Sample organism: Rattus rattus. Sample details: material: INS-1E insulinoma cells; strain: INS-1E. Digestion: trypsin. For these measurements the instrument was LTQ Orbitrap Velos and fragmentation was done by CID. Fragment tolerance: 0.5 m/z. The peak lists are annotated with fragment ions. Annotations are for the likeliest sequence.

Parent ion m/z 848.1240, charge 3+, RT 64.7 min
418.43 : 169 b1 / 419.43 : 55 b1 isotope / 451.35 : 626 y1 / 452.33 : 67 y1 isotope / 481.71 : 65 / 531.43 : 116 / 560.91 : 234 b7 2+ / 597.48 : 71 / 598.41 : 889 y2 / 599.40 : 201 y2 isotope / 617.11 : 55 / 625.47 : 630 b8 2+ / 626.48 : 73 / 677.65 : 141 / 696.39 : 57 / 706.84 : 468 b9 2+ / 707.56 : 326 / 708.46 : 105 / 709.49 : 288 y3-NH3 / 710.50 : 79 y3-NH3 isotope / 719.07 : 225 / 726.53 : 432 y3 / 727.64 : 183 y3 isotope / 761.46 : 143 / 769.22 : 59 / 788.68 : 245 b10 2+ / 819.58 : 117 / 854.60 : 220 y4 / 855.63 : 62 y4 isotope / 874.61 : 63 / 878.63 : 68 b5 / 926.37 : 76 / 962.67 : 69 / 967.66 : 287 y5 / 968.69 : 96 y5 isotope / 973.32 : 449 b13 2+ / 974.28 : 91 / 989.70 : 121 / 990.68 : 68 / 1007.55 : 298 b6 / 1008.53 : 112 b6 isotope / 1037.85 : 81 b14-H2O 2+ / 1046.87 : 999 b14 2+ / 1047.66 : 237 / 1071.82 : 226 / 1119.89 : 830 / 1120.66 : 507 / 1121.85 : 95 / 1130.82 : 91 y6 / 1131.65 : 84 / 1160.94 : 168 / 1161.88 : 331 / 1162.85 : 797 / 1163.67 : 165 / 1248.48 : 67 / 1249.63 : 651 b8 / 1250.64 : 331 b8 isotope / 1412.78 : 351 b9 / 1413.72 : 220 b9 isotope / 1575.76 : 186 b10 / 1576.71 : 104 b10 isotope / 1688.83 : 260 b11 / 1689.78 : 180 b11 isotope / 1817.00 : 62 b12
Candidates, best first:
  [iTRAQ8plex]-ITTEEEIEYYIQQFK[iTRAQ8plex], 99%
PTMs: an iTRAQ 8-plex tag on the N-terminus and an iTRAQ 8-plex tag on K15 | Elemental formula: C103[13C]14H180N24[15N]2O36 | Calculated mass: 2541.3464 Da | Precursor error: +1.5 ppm | Cleavages seen: 11 of 14 | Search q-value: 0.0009